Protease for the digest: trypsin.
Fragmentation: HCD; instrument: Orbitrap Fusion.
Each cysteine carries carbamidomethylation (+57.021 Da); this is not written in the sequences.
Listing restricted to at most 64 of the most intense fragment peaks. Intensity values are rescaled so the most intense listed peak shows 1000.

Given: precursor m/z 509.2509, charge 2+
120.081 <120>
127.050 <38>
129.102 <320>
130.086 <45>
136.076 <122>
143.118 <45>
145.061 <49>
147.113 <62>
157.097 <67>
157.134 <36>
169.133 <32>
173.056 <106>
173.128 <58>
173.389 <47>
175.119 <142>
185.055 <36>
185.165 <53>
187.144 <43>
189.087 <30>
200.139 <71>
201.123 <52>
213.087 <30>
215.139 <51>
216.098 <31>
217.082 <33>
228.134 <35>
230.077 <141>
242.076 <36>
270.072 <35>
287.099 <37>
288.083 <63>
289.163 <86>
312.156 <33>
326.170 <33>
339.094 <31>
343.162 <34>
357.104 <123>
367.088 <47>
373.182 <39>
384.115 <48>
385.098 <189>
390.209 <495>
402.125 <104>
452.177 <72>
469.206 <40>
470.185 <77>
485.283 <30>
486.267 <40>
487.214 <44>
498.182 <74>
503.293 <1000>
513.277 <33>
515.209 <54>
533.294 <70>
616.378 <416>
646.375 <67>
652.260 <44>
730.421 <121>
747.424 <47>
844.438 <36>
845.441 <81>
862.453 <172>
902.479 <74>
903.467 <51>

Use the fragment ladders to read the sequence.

From precursor m/z 509.2509 and charge 2+, the neutral mass comes to 1016.487 Da.

The y series is read from the C-terminus and starts from water plus a proton (19.018):
y1 175.119: +156.101 = R
y2 289.163: +114.044 = N
y3 390.209: +101.046 = T
y4 503.293: +113.084 = L/I
y5 616.378: +113.085 = L/I
y6 730.421: +114.043 = N
y7 845.441: +115.020 = D
Beyond the last y ion, up to the whole peptide (MH+): 172.05 = a gap that could be D + G

We read the b series from the N-terminus, starting from a proton (1.007):
b2 173.056: +172.049 = a gap that could be D + G
b3 288.083: +115.027 = D
b4 402.125: +114.042 = N
b5 515.209: +113.084 = L/I

Together the steps give {172.049}DNLLTNR, with each open stretch written as its mass. Read L as L or I.

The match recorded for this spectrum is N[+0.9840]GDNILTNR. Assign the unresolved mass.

N[+0.9840]G weighs 172.048, for the gap of 172.049.
Its calculated mass is 1016.489 Da, and the precursor gives 1016.487.

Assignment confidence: near certain
Peak assignments: y1 = 175.119, y2 = 289.163, y3 = 390.209, y4 = 503.293, y5 = 616.378, y6 = 730.421, y7 = 845.441, b2 = 173.056, b3 = 288.083, b4 = 402.125, b5 = 515.209, y3-NH3 = 373.182, y4-H2O = 485.283, y4-NH3 = 486.267, b3-H2O = 270.072, b4-H2O = 384.115, b4-NH3 = 385.098, b5-NH3 = 498.182, a2 = 145.061, a5 = 487.214, int LT-CO = 187.144, int NI-CO = 200.139, int LT = 215.139, int TN = 216.098, int NI = 228.134, int DN = 230.077, int GDN = 287.099, int DNI = 343.162